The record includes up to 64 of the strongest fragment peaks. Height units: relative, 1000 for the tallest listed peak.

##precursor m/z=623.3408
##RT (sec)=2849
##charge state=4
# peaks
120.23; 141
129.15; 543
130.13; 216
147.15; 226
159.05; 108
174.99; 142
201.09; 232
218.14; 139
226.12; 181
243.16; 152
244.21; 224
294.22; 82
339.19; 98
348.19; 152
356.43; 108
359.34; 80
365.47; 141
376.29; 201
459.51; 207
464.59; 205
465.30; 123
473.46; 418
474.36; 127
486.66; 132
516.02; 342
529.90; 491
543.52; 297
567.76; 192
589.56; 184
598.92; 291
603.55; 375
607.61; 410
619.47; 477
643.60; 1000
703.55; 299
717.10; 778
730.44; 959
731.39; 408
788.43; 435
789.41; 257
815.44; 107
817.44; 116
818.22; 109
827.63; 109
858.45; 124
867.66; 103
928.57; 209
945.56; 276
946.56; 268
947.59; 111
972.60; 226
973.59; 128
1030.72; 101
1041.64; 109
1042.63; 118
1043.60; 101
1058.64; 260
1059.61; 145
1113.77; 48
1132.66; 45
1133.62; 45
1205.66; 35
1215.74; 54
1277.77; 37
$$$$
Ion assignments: F immonium = 120.23, y1-18 = 129.15, y1 = 147.15, y2 = 218.14, b6^2 = 365.47, y4 = 376.29, b8^2 = 473.46, y14^3 = 516.02, b9^2 = 529.90, y10^2 = 543.52, y11-18^2 = 598.92, b10^2 = 603.55, y11^2 = 607.61, y12^2 = 643.60, b12^2 = 703.55, y13^2 = 717.10, y7 = 730.44, y7 iso1 = 731.39, y21^3 = 788.43, y8 = 858.45, b8-17 = 928.57, b8 = 945.56, y9 = 972.60, y9 iso1 = 973.59, b9-17 = 1041.64, b9 = 1058.64, b9 iso1 = 1059.61, b10 = 1205.66
Sequences that fit: {"KFRPLSSELFAELNKPQESAAK": 0.99}
Precursor mass error: +2.5 ppm
Intensity explained: 65%
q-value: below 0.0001
Observed mass: 2489.334 Da

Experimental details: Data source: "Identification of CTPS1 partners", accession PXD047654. Species of origin: Homo sapiens. Conditions of this sample: strain: HEK293T; material: cells; extract: GFP-Trap immunoprecipitate, on-bead tryptic digest. The peptides result from digestion with trypsin. Fragmentation: HCD; instrument: Orbitrap Fusion. The fragment scans are low resolution (about ±0.5 m/z).